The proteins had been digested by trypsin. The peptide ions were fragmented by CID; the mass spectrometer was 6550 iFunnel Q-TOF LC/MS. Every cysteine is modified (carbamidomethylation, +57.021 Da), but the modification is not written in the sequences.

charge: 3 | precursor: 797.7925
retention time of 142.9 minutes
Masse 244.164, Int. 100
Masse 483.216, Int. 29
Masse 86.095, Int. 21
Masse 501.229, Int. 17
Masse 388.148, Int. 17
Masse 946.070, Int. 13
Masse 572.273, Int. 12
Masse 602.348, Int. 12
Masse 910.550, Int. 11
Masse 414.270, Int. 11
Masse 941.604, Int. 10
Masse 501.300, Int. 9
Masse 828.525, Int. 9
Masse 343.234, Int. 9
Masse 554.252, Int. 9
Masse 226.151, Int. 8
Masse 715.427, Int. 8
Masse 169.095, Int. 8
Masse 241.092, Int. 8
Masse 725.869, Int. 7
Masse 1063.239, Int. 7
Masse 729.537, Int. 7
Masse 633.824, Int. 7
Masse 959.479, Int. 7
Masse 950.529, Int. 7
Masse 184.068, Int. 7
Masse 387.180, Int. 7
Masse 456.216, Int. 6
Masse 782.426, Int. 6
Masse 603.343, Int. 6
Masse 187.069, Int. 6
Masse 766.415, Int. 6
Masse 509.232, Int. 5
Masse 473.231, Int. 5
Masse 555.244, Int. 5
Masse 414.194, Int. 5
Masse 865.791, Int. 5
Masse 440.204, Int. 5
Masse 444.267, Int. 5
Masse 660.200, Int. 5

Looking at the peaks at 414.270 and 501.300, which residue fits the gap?
Subtraction gives 87.030, which matches the residue mass of serine (S) (87.032).

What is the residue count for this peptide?
24 residues in total.

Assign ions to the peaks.
y2 +PK 244.164, y3 +V 343.234, y4 +A 414.270, y5 +S 501.300, y6 +T 602.348, y7 +L 715.427, y8 +I 828.525, y9 +I 941.604, y18^2 910.550, y19^2 +A 946.070, b2 +DA 187.069, b4 +NS 388.148, b5 +I 501.229, b6 +A 572.273, b5-H2O 483.216, b6-H2O 554.252, b6-NH3 555.244, L/I immonium 86.095

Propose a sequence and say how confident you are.
DANSIAPAIQGIDALIILTSAVPK
Assignment confidence: 99%

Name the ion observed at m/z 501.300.
The ion y5 accounts for m/z 501.300: the last 5 residues (SAVPK), charge 1+.